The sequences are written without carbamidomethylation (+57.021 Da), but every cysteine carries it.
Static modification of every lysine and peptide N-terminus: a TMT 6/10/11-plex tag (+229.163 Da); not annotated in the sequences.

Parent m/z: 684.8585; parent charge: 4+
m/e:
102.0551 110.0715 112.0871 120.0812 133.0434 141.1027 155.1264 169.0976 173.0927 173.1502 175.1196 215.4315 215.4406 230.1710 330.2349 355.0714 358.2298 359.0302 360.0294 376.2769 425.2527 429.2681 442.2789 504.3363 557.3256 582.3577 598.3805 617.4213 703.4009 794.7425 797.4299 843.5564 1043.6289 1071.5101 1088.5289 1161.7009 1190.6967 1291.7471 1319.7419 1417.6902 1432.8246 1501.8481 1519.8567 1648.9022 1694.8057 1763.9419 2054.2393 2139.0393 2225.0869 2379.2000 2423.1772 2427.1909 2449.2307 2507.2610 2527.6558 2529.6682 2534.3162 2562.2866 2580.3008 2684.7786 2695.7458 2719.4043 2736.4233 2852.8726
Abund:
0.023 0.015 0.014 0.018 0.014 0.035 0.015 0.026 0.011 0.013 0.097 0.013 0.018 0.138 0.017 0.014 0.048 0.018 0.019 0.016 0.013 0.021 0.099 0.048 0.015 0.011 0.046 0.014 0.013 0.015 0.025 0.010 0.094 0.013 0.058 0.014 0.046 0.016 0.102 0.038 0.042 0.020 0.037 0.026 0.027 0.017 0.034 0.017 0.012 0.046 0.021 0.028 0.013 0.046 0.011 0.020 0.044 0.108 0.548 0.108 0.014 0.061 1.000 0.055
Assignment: QAQEKFELSENCSERPGLR
Confidence: high, 99%
Molecular formula: C110[13C]8H192N32[15N]2O38S
Calculated mass: 2735.4067 Da
Precursor mass error: -0.6 ppm
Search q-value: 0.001
Organism: Homo sapiens
Precursor neutral mass: 2735.405 Da
Order not shown by the fragments: E4-K5, N11-E14, P16-G17
Peak labels: 102.06 (imm E), 112.09 (imm R-NH3), 120.08 (imm F), 133.04 (imm C(cam)), 175.12 (y1), 230.17 (whole tag), 330.23 (a1), 358.23 (b1), 425.25 (y4-NH3), 429.27 (b2), 442.28 (y4), 557.33 (b3), 598.38 (y5), 797.43 (y7-NH3), 1043.63 (b5), 1071.51 (y9-NH3), 1088.53 (y9), 1190.70 (b6), 1291.75 (a7), 1319.74 (b7), 1417.69 (y12), 1432.82 (b8), 1501.85 (b9-H2O), 1519.86 (b9), 1648.90 (b10), 2139.04 (b14), 2379.20 (y18), 2449.23 (b17), 2736.42 (p)

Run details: The material is from Homo sapiens. Recorded for this sample: strain: iPSC line with NKX2-1 GFP and SFTPC tdTomato reporters; material: iPSC-derived alveolar epithelial type 2 cells; genotype: doxycycline-inducible KRAS G12D in AAVS1; extract: whole proteome; tmt mix: doxycycline vs vehicle. Proteins were cut into peptides with trypsin. The instrument was Q Exactive HF-X. Processing: isotope clusters collapsed and converted to charge 1; other peaks left as measured.